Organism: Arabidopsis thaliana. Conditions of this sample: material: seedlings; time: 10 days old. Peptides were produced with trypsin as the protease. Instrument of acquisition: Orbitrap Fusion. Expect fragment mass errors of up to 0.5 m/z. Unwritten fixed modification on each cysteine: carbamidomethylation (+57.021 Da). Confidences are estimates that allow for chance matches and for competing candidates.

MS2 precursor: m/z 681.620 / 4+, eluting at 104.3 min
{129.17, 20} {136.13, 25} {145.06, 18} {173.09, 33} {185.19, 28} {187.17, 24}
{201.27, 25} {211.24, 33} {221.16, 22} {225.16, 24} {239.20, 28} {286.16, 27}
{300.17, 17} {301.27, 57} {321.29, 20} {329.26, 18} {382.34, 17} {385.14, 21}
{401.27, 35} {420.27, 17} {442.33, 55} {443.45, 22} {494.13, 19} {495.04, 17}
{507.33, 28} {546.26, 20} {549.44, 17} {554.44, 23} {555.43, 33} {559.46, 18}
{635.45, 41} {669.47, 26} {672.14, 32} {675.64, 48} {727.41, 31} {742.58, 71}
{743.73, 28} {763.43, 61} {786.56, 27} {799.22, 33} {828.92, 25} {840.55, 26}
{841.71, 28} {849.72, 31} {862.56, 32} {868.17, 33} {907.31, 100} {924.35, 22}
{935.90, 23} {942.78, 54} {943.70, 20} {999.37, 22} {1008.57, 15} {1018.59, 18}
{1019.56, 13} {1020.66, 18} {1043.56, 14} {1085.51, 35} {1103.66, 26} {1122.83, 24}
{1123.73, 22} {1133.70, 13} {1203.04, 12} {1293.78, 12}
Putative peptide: TAIGVLGDLADTLGSHVGGLIQQSVSSK
Chance of being right: 99%
Share of listed intensity explained: 48%
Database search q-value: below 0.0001
Observed mass: 2722.451 Da
Marked peaks: [(321.29, "y3 +SSK"), (420.27, "y4 +V"), (507.33, "y5 +S"), (635.45, "y6 +Q"), (763.43, "y7 +Q"), (382.34, "y7++"), (1103.66, "y11"), (742.58, "y15++"), (799.22, "y16++ +L"), (849.72, "y17++ +T"), (907.31, "y18++ +D"), (942.78, "y19++ +A"), (999.37, "y20++ +L"), (1085.51, "y22++ +GD"), (173.09, "b2 +TA"), (286.16, "b3 +I"), (442.33, "b5 +GV"), (555.43, "b6 +L"), (727.41, "b8 +GD"), (840.55, "b9 +L"), (868.17, "b19++"), (129.17, "y1-H2O"), (1008.57, "b11-H2O"), (145.06, "a2"), (443.45, "b5 isotope")]